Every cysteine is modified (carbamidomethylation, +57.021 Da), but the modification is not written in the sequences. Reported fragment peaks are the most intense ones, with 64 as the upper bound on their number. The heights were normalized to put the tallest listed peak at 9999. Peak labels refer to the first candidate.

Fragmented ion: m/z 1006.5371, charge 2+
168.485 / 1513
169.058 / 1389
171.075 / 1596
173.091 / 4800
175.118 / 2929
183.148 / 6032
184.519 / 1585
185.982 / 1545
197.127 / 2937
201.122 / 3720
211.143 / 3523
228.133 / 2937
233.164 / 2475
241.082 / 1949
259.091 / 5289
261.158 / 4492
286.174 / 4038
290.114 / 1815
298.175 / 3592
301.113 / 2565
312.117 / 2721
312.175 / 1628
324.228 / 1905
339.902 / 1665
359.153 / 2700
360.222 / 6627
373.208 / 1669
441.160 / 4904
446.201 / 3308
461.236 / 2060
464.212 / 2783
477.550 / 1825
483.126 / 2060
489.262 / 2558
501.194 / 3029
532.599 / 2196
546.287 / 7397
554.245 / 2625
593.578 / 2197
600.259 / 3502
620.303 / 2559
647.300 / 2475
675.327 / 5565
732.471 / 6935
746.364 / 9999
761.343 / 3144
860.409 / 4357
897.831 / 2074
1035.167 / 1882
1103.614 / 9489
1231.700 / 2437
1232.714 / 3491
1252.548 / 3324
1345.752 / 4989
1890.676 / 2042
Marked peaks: y1 +R = 175.118, y6 = 732.471, y10 = 1103.614, y11 +K = 1231.700, y12 +N = 1345.752, b3 +[-17.0265]-QAE = 312.117, b4 +E = 441.160, b5 +I = 554.245, y11 isotope = 1232.714
Interpretation: [-17.0265]-QAEEILNKGQADLILFAR
ID confidence: 0.90
Calculated monoisotopic mass: 2011.0738 Da | Mass error: -7.1 ppm | Share of listed intensity explained: 22% | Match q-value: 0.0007 | Organism: Flavobacterium johnsoniae | Precursor neutral mass: 2011.060 Da | Order not shown by the fragments: Q1-E3, G9-D12, L13-A17

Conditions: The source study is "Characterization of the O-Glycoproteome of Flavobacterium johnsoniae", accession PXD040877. Sample from Flavobacterium johnsoniae UW101. Sample details: strain: UW101; material: soluble fraction; extract: SDS-PAGE gel bands, trypsin digest. The digest was prepared with trypsin. The instrument used was Orbitrap Fusion Lumos.